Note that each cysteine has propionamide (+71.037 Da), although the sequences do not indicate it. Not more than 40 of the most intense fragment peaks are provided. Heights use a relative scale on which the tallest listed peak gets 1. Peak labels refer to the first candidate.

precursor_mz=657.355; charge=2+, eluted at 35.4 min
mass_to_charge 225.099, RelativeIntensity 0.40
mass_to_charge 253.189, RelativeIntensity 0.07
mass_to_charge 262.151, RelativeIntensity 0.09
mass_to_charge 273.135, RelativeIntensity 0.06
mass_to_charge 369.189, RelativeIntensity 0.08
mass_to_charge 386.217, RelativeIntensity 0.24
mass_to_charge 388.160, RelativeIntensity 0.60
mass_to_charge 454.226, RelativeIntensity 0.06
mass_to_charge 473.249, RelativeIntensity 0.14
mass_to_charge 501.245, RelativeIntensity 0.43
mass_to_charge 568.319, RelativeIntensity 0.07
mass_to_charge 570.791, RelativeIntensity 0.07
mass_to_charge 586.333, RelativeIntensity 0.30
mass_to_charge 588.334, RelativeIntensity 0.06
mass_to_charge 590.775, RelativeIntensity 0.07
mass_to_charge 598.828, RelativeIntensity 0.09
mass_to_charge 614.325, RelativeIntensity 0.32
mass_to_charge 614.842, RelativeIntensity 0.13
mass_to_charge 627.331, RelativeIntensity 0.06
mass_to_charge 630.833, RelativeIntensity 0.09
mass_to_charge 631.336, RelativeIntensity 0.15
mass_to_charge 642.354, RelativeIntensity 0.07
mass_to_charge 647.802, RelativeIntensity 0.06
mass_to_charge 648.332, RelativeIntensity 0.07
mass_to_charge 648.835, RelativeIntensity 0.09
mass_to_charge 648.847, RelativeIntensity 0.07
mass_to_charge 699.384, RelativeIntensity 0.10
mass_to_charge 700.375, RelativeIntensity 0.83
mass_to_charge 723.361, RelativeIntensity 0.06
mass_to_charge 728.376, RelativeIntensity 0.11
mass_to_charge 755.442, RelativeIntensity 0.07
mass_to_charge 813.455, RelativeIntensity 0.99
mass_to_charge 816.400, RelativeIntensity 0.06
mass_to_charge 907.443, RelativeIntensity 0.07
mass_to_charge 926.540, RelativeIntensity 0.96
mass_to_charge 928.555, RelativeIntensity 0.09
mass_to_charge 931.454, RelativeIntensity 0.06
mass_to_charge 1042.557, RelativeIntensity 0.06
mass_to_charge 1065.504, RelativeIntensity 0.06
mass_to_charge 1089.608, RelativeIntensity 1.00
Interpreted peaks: 1089.608 [y9] | 813.455 [y7] | 926.540 [y8] | 700.375 [y6] | 388.160 [b3] | 501.245 [b4] | 225.099 [b2] | 614.325 [b5] | 586.333 [y5] | 386.217 [y3] | 473.249 [a4] | 728.376 [b6] | 648.835 [parent-NH3 2+] | 369.189 [y3-NH3] | 568.319 [y5-H2O]
Likeliest peptide: SHYIINSLPNR (confident)
Formula: C58H92N18O17; Backbone bonds with an ion: 6 of 10; Source protein: Crk-like protein (CRKL, P46109); Protein positions: 59-69; Measured neutral mass: 1312.695 Da; Cleavage: one end was not made by the enzyme; Order taken from the database: S1-H2, S7-L8, P9-R11

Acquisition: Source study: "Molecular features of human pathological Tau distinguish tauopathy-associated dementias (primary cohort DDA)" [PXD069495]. Species of origin: Homo sapiens. Recorded for this sample: material: cerebral cortex; clinical group: chronic traumatic encephalopathy; extract: sarkosyl-insoluble fraction. Proteolysis: trypsin. For these measurements the instrument was timsTOF Pro.